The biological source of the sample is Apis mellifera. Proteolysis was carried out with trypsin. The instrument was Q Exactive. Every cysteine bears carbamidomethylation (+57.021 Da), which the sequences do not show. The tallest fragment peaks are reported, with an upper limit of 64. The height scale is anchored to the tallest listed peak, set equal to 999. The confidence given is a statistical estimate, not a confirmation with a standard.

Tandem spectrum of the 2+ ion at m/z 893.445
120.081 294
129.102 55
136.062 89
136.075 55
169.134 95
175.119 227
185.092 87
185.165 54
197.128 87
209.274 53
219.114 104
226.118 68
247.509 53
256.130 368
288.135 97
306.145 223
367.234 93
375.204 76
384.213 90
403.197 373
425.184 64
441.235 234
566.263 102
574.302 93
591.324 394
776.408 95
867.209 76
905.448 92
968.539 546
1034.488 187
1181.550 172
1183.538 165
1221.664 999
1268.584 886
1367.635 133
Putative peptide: FASLVSFEENAPGYVR - 0.99
PTMs: none | Elemental formula: C82H120N20O25 | Matched intensity: 45% | Measured neutral mass: 1784.875 Da | Residues whose order the peaks leave open: F1-A2, N10-A11, P12-V15
Peak assignments: imm. F (120.081), imm. Y (136.075), y1 (175.119), b2 (219.114), internal APG (226.118), b3-H2O (288.135), b3 (306.145), y5-NH3 (574.302), y5 (591.324), y7 (776.408), y8 (905.448), y9 (1034.488), y10 (1181.550), y11 (1268.584), y12 (1367.635)